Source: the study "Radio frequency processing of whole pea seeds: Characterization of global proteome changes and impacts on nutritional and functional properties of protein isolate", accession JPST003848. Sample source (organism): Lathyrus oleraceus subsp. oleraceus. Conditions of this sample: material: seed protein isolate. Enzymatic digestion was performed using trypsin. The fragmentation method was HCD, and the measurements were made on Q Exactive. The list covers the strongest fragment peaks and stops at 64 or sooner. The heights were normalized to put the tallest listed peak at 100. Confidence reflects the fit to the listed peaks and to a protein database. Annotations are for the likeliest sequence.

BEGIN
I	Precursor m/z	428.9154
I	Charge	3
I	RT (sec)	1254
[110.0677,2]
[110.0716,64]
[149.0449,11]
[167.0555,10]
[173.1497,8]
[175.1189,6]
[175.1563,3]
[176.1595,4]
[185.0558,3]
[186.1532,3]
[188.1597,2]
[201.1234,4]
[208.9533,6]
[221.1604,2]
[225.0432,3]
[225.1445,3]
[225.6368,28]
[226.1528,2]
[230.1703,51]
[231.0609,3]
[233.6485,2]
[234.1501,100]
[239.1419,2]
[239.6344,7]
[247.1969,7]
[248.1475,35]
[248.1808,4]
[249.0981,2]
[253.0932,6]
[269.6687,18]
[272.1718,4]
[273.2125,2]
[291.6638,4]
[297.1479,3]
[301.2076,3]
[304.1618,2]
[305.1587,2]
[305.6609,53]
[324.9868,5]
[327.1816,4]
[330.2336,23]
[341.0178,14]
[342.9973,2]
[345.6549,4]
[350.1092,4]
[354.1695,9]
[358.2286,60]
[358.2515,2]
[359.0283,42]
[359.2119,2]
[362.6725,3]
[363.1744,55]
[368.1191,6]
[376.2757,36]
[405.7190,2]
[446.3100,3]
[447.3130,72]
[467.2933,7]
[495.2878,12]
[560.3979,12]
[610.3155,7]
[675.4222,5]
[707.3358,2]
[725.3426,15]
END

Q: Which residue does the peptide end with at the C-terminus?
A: Lysine [K].

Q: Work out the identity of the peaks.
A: {"y1 +K[+229.1629]": 376.2757, "y2 +A": 447.3130, "y3 +I": 560.3979, "y4 +D": 675.4222, "b1 +[+229.1629]-Q": 358.2286, "b2 +H": 495.2878, "b2^2": 248.1475, "b3 +D": 610.3155, "b3^2": 305.6609, "b4 +D": 725.3426, "b4^2": 363.1744, "b2-H2O^2": 239.1419, "b2-NH3^2": 239.6344, "b3-NH3^2": 297.1479, "b4-H2O": 707.3358, "b4-H2O^2": 354.1695, "a1": 330.2336, "a2": 467.2933, "int. DD": 231.0609, "int. HD": 253.0932, "int. HDD": 368.1191, "imm(H)": 110.0716, "intact tag": 230.1703}

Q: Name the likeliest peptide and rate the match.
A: {"[+229.1629]-QHDDIAK[+229.1629]": 0.99}

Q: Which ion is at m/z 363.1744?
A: The ion observed at m/z 363.1744 is b4^2. It represents the first 4 residues (QHDD), charge 2+.

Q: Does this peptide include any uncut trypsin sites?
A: No missed cleavages.

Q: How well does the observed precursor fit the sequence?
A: Expected m/z 428.9153; deviation +0.3 ppm.

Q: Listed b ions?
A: b1, b2, b3 and b4.